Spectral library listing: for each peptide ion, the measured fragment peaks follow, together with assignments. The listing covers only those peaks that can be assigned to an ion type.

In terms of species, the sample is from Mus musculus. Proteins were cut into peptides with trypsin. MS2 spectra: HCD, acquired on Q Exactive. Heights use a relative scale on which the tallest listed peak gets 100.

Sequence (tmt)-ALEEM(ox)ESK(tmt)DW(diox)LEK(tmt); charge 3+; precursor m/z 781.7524
[
230.170;100 whole tag,
273.213;20 a1,
301.208;39 b1,
376.276;39 y1,
386.297;6 a2,
414.292;24 b2,
505.319;13 y2,
543.335;17 b3,
618.404;5 y3,
644.380;5 a4,
672.375;10 b4,
698.395;5 y7^2,
698.899;8 y7^2+i,
760.418;29 p-64^3,
760.752;52 p-64^3+i,
819.445;10 y4-17,
836.471;12 y4
]
Posterior probability: 90%

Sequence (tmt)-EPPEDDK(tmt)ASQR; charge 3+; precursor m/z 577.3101
[
175.119;39 y1,
230.170;100 whole tag,
331.218;67 a1,
359.213;96 b1,
409.757;63 y5^2,
456.266;18 b2,
467.270;41 y6^2,
637.830;28 y9^2,
686.357;64 y10^2
]
Posterior probability: 99%

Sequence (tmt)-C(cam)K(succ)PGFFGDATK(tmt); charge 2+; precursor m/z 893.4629
[
120.081;3 Imm-F,
230.170;100 whole tag,
376.276;24 y1,
477.324;7 y2,
548.361;31 y3,
590.317;15 a2,
618.312;19 b2,
621.267;3 internal PGFFGD,
663.387;3 y4,
720.410;7 y5,
772.386;2 b4,
867.476;6 y6,
891.458;5 a5,
919.457;4 b5,
1168.621;10 y9,
1238.572;7 b8
]
Posterior probability: 90%

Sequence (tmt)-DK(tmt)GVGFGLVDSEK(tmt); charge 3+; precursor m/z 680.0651
[
120.081;6 Imm-F,
230.170;76 whole tag,
345.197;26 b1,
376.276;51 y1,
380.241;16 b3^2,
429.776;21 b4^2,
458.287;36 b5^2,
505.318;14 y2,
531.822;27 b6^2,
560.332;100 b7^2,
592.350;81 y3,
616.873;39 b8^2,
666.407;12 b9^2,
707.377;49 y4,
723.921;20 b10^2,
806.445;26 y5,
830.549;7 a4,
847.498;6 y12^2,
847.998;8 y12^2+i,
858.545;6 b4,
915.565;6 b5,
976.552;12 y7,
1119.658;8 b7,
1180.643;6 y9
]
Posterior probability: 99%